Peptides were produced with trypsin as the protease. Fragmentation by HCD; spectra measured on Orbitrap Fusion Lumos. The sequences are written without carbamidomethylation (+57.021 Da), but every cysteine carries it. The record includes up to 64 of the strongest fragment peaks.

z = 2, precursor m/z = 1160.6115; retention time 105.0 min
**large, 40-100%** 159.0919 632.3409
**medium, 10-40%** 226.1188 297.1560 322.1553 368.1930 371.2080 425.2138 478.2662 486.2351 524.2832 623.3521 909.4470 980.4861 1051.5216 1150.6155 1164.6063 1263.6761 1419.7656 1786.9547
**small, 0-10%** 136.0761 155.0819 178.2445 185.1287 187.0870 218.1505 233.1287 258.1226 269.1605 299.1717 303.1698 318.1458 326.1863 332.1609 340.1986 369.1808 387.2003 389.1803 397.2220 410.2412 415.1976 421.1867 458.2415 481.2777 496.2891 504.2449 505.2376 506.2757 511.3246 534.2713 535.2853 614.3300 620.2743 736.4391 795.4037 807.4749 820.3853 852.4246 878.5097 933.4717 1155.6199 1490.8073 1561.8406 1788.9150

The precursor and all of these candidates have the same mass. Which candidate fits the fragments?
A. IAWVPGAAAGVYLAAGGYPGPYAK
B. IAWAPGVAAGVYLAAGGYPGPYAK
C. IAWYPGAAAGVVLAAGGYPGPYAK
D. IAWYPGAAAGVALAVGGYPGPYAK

C: IAWYPGAAAGVVLAAGGYPGPYAK.

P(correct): 99%
Identified fragments: 218.1505: y2, 478.2662: y4, 535.2853: y5, 632.3409: y6, 795.4037: y7, 852.4246: y8, 909.4470: y9, 980.4861: y10, 1051.5216: y11, 1164.6063: y12, 1263.6761: y13, 1419.7656: y15, 1490.8073: y16, 1561.8406: y17, 1786.9547: y20, 185.1287: b2, 371.2080: b3, 534.2713: b4, 506.2757: a4, 155.0819: int PG, 226.1188: int PGA, 258.1226: int AW, 297.1560: int PGAA, 299.1717: int AAGV, 318.1458: int YPG, 332.1609: int PYA, 368.1930: int PGAAA, 389.1803: int YPGA, 415.1976: int YPGP, 421.1867: int AWY, 425.2138: int PGAAAG, 486.2351: int PGPYA, 136.0761: imm(Y), 159.0919: imm(W)